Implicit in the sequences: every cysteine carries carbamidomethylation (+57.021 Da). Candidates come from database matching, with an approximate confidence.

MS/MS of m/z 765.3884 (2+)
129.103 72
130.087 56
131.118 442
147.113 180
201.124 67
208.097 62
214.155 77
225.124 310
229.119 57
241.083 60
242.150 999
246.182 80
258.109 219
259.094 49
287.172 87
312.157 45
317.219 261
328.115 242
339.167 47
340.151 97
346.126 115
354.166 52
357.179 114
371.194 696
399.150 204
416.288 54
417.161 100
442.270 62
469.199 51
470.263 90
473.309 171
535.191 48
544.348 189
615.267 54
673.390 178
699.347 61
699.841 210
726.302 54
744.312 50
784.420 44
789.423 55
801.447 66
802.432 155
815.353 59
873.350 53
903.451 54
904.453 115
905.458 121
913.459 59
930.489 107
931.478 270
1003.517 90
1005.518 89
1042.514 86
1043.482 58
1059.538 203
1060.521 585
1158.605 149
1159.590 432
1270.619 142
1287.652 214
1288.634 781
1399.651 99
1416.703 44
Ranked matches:
#1 IQEVEEQ[+0.9840]EAGVAVK - firm, 98%
PTMs: deamidation on Q7 | Calculated mass: 1528.7621 Da | Bonds covered: 12 of 13 | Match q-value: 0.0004 | Taxon: Gallus gallus | Precursor neutral mass: 1528.762 Da | Residues whose order the peaks leave open: I1-Q2
Peak assignments: 129.103 (y1-18), 130.087 (y1-17), 147.113 (y1), 201.124 (EV-28 internal), 214.155 (a2), 225.124 (b2-17), 229.119 (EV internal), 241.083 (EE-18 internal), 242.150 (b2), 246.182 (y2), 258.109 (QE internal), 259.094 (EE internal), 317.219 (y3), 339.167 (QEV-18 internal), 354.166 (b3-17), 357.179 (QEV internal), 371.194 (b3), 416.288 (y4), 442.270 (a4), 470.263 (b4), 473.309 (y5), 544.348 (y6), 673.390 (y7), 699.841 (y13-18^2+), 784.420 (y8-18), 802.432 (y8), 913.459 (y9-18), 931.478 (y9), 1042.514 (y10-18), 1060.521 (y10), 1159.590 (y11), 1270.619 (y12-18), 1288.634 (y12), 1399.651 (y13-17)

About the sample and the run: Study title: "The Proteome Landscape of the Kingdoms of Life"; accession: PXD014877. Experimental condition: organism: Gallus gallus; fraction: high-pH fraction 7. Protease for the digest: trypsin. Which instrument and fragmentation? Q Exactive and HCD.